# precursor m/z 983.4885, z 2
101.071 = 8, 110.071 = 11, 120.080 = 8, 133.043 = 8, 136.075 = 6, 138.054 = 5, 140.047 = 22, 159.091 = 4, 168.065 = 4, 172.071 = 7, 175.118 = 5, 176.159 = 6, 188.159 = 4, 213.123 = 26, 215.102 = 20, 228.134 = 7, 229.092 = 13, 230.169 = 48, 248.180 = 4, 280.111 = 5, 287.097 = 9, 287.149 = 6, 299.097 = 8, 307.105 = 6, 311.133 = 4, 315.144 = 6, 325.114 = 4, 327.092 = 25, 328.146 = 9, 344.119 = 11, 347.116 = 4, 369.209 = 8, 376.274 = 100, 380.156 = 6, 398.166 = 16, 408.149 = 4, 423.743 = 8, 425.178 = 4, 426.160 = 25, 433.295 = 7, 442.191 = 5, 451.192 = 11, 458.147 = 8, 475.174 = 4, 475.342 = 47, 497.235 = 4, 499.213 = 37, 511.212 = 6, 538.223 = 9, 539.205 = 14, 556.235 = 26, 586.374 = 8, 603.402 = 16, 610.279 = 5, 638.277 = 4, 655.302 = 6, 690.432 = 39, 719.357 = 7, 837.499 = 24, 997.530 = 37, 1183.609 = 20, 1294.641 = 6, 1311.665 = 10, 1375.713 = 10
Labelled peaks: 376.274: y1 +K(tmt), 475.342: y2 +V, 603.402: y3 +Q, 690.432: y4 +S, 837.499: y5 +F, 997.530: y6 +C(cam), 1183.609: y7 +W, 1311.665: y8 +Q, 213.123: b2 +(ac)-AV, 328.146: b3 +D, 442.191: b4 +N, 499.213: b5 +G, 556.235: b6 +G, 655.302: b7 +V, 586.374: y3-17, 1294.641: y8-17, 538.223: b6-18, 539.205: b6-17, 638.277: b7-17, 172.071: NG internal, 215.102: VD internal, 228.134: VQ internal, 229.092: NGG internal, 287.097: DNG internal, 287.149: QW-28 internal, 315.144: QW internal, 344.119: DNGG internal, 347.116: WC(cam) internal, 475.174: QWC(cam) internal, 101.071: Q immonium, 120.080: F immonium, 133.043: C(cam) immonium, 159.091: W immonium, 230.169: cleaved tag
Top hit: (ac)-AVDNGGVQWC(cam)FSQVK(tmt) [0.99]
Modifications: acetylation on the N-terminus, carbamidomethylation on C10 and a TMT 6/10/11-plex tag on K15 | Mass error: +0.4 ppm | Share of listed intensity explained: 71% | Cleavages seen: 13 of 14 | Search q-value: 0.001 | Protein: Serine/threonine-protein phosphatase 2A 55 kDa regulatory subunit B (NEMVEDRAFT_v1g192352, A7SQ97) | Residues: 2-16 | Taxon: Nematostella vectensis | Stretches of unproven order: A1-V2

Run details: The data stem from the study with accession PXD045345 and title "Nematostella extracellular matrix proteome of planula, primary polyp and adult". Sample organism: Nematostella vectensis. Sample details: material: decellularized mesoglea (extracellular matrix). Digestion protease: trypsin. The measurements were made on Q Exactive.